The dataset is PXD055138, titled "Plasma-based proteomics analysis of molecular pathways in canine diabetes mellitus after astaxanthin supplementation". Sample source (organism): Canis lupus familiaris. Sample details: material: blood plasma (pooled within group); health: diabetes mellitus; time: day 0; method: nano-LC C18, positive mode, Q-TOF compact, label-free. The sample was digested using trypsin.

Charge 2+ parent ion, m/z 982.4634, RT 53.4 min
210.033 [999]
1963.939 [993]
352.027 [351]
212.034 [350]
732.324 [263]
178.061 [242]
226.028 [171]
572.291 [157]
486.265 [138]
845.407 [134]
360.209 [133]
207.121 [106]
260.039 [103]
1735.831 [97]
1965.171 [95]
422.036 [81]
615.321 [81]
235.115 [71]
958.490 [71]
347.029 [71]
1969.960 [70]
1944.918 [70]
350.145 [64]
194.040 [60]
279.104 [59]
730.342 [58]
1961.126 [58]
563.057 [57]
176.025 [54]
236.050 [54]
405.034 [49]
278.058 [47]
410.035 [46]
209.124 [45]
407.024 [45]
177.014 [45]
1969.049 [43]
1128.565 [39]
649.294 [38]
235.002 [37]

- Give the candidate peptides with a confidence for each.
  DLKEEDFELLC[+57.0215]PDGQR - secure, 99%

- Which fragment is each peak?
  360.21: y3+
572.29: y5+
732.32: y6+
845.41: y7+
958.49: y8+
1735.83: y14+
486.27: b4+
730.34: b6+
1963.94: parent+

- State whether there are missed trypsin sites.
  1: after K3.

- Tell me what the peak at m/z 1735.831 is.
  At m/z 1735.831 the ion is y14+, which denotes the last 14 residues (KEEDFELLCPDGQR), charge 1+.